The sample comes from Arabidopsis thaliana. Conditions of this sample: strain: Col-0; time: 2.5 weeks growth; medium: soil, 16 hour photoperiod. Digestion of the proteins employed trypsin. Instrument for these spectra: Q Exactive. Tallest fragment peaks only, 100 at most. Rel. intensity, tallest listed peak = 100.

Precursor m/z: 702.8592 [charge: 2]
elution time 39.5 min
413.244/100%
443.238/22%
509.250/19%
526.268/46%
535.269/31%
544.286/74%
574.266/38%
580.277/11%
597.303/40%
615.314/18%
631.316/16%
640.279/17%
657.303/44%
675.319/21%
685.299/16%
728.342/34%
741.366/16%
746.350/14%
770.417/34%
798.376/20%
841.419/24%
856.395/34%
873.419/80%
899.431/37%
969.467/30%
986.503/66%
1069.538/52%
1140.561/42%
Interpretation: AVEIMSQNLTALD [0.85]; alternatively another sequence or form [0.15]
Modified residues: none | Observed mass: 1403.704 Da
Peak identities:
413.244 → b4
544.286 → b5
631.316 → b6
873.419 → b8
986.503 → b9
526.268 → b5-H2O
741.366 → b7-H2O
856.395 → b8-NH3
1069.538 → b10-H2O